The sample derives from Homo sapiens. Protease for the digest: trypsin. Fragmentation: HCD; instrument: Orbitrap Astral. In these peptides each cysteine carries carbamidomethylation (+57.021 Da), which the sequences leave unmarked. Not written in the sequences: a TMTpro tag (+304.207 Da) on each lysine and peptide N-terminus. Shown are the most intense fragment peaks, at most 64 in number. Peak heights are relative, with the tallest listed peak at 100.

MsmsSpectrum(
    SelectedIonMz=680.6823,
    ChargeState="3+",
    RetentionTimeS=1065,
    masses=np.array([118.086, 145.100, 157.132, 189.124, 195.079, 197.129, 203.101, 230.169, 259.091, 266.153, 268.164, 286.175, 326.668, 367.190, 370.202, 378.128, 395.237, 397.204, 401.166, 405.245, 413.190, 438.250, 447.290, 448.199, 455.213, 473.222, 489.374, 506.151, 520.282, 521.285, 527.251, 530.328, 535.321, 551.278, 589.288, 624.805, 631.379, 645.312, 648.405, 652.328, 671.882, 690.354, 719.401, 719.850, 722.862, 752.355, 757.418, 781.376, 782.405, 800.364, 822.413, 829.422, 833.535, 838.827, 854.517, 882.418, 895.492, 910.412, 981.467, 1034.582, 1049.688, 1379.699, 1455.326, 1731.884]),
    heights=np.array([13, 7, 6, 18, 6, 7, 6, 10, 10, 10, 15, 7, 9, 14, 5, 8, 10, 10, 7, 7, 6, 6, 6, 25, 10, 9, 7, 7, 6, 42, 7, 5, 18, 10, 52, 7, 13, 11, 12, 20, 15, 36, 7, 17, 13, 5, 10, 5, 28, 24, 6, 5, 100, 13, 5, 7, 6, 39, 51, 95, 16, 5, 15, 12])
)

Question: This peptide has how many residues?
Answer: Peptide length = 16 residues.

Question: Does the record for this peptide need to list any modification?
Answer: No reportable modification.

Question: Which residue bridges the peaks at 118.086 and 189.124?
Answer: Gap: 71.038 | Match: alanine (A) | Residue mass: 71.037

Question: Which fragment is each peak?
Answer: 981.467 = b6+; 521.285 = b2+; 910.412 = b5+; 652.328 = b3+; 189.124 = y2+; 118.086 = y1+; 882.418 = a5+; 1379.699 = b10+; 781.376 = b4+

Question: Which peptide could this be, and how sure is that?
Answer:
  SEMEEALTAITEELAV (0.99)